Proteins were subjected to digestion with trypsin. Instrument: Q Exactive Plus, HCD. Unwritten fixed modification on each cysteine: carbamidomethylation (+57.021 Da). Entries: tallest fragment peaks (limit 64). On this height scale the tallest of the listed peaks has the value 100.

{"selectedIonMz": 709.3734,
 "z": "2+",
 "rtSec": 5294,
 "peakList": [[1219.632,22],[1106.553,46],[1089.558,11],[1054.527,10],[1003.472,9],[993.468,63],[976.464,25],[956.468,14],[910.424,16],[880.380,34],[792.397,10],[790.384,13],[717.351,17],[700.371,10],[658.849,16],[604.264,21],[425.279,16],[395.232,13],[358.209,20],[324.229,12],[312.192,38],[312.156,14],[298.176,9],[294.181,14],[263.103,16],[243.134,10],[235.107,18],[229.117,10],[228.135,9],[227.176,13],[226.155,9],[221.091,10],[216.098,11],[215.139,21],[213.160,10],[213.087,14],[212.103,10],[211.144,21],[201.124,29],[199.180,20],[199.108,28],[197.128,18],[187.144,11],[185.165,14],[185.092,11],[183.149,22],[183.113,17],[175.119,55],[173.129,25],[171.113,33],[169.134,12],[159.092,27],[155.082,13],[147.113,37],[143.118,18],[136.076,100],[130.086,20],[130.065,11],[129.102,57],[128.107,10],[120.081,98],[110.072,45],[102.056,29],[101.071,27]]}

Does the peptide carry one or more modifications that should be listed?
Yes - dioxidation on M6.

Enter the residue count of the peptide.
Number of residues: 12.

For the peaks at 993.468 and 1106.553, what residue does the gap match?
The separation is 113.085, consistent with leucine or isoleucine (L/I) at residue mass 113.084.

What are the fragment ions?
101.07 -> Q immonium | 102.06 -> E immonium | 171.11 -> a2 | 175.12 -> y1 | 199.11 -> b2 | 294.18 -> b3-H2O | 312.19 -> b3 | 324.23 -> int PLL | 425.28 -> b4 | 604.26 -> y5 | 658.85 -> y11 2+ | 700.37 -> precursor-H2O 2+ | 717.35 -> y6 | 880.38 -> y7 | 993.47 -> y8 | 1106.55 -> y9 | 1219.63 -> y10

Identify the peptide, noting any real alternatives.
#1 TPLLLM[+31.9898]LGQEDR (0.90)